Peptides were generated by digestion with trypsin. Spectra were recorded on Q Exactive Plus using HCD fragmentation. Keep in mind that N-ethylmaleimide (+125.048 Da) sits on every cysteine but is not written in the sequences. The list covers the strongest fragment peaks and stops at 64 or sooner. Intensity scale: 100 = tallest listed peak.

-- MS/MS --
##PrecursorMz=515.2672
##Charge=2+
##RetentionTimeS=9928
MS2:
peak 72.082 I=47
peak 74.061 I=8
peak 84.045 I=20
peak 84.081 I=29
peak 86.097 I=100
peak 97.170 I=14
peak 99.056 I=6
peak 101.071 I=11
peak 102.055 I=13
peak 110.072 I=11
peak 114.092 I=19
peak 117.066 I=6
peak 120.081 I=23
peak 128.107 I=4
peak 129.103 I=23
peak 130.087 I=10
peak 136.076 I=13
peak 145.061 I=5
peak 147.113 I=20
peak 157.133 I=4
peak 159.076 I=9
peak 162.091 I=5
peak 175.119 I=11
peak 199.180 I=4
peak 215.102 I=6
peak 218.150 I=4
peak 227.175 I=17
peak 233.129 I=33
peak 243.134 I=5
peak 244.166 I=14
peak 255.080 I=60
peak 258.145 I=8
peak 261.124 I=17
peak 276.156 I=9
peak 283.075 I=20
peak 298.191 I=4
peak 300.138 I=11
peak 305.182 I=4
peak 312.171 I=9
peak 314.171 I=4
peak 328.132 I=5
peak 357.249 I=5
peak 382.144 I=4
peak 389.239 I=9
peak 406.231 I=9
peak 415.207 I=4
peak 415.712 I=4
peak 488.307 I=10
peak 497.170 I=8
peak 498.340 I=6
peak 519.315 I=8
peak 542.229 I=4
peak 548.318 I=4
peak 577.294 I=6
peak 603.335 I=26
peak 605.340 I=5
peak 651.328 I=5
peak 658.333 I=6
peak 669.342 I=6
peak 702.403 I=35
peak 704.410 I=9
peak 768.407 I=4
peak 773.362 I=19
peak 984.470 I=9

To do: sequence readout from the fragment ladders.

The precursor's neutral mass is 1028.520 Da, given m/z 515.2672 and charge 2+.

The y ladder begins at 19.018 (water plus a proton) and is read from the C-terminus:
y1 147.113: +128.095 = K
y2 276.156: +129.043 = E
y3 389.239: +113.083 = L/I
y4 488.307: +99.068 = V
y5 603.335: +115.028 = D
y6 702.403: +99.068 = V
Last y ion to MH+: 327.12 = a gap that fits C(+125.05) + V (order open)

The b ions, taken from the N-terminus, build up from a proton (1.007):
b2 328.132: +327.125 = a gap that fits C(+125.05) + V (order open)
b4 542.229: +214.097 = a gap that fits D + V (order open)

So far the sequence reads {327.125}VDVLEK, with masses in place of the unread parts. Mass does not tell L from I, so L stands for either.

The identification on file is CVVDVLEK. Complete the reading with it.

327.125: C(+125.05)V, 327.125 by calculation
Peptide mass: 1028.521 Da (calculated).

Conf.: 99%
Fragment ions: 147.113: y1 | 276.156: y2 | 389.239: y3 | 488.307: y4 | 603.335: y5 | 702.403: y6 | 328.132: b2 | 542.229: b4 | 129.103: y1-H2O | 130.087: y1-NH3 | 258.145: y2-H2O | 300.138: a2 | 314.171: int(VVD) | 72.082: imm V | 84.045: imm E-H2O | 84.081: imm K-NH3 | 86.097: imm L/I | 102.055: imm E